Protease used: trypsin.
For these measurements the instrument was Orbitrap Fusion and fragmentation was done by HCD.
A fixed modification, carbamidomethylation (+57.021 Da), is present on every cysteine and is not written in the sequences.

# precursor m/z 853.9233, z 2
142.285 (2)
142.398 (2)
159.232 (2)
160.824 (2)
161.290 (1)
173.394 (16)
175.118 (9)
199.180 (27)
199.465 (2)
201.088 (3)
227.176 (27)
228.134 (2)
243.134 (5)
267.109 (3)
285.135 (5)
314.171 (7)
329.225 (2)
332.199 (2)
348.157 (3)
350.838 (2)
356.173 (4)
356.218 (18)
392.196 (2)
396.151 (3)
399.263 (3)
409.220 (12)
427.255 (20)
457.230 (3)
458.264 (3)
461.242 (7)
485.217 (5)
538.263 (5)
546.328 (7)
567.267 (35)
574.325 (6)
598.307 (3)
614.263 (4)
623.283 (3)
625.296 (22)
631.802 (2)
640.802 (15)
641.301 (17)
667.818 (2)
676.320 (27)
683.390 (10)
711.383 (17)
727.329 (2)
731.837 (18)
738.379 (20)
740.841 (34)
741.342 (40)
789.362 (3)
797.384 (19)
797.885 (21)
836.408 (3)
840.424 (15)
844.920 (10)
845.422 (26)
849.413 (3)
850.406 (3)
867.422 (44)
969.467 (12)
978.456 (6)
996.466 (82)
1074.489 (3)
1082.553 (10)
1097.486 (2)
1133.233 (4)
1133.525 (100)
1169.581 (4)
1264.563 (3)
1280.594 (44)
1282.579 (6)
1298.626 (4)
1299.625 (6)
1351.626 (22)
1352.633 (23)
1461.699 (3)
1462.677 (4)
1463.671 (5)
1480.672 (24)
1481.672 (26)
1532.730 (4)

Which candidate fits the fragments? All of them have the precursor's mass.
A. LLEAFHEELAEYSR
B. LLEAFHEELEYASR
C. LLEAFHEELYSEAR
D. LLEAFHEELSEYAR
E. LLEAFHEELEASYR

Answer: D
b and y ions matched to peaks: 23 for A, 23 for B, 24 for C, 28 for D and 23 for E.

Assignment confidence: confident
Ions assigned: 1133.53 y9, 996.47 y8, 1280.59 y10, 867.42 y7, 741.34 y12²⁺ iso1, 567.27 y9²⁺, 740.84 y12²⁺, 676.32 y11²⁺, 199.18 a2, 227.18 b2, 1481.67 y12 iso1, 1480.67 y12, 1352.63 y11 iso1, 1351.63 y11, 625.30 y5, 797.89 y13²⁺ iso1, 427.26 b4, 738.38 y6, 797.38 y13²⁺, 356.22 b3, 731.84 y12-H2O²⁺, 641.30 y10²⁺ iso1, 711.38 b6, 840.42 b7, 640.80 y10²⁺, 969.47 b8, 409.22 y3, 683.39 a6, 844.92 precursor-H2O²⁺, 1082.55 b9, 175.12 y1, 314.17 internal LEA, 461.24 internal LEAF, 546.33 a5, 1299.63 b11 iso1, 978.46 y8-H2O, 574.33 b5, 538.26 y4, 285.14 internal FH, 485.22 internal EAFH, 243.13 internal LE, 356.17 internal AFH, 1298.63 b11, 1169.58 b10, 1532.73 b13, 348.16 internal EAF, 849.41 y7-H2O, 201.09 internal EA, 1461.70 b12, 396.15 internal HEE, 267.11 internal HE, 399.26 a4, 392.20 y3-NH3